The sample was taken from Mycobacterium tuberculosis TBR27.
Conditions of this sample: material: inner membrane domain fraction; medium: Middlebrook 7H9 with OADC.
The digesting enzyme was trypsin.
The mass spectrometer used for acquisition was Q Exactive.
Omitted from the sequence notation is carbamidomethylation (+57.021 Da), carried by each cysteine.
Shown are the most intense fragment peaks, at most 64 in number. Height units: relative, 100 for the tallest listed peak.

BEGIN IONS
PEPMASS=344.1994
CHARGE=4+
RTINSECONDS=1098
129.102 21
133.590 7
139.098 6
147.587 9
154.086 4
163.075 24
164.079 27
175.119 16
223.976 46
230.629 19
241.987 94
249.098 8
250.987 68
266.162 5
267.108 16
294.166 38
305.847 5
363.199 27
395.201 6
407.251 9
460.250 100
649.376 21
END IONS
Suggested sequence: RHLLEHKPSTR (99%)
PTMs: none
Chemical formula: C59H100N22O16
Theoretical neutral mass: 1372.7688 Da
Mass error: -0.2 ppm
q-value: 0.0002
Organism: Mycobacterium tuberculosis
Neutral mass: 1372.768 Da
Order taken from the database: R1-H2, L4-E5, H6-K7, S9-T10
Fragment matches:
460.250,y4
294.166,b2
363.199,y3
649.376,b5
230.629,y4^2+
267.108,internal EH
175.119,y1
147.587,b2^2+
407.251,b3
249.098,internal EH-H2O
395.201,internal EHK
266.162,internal HK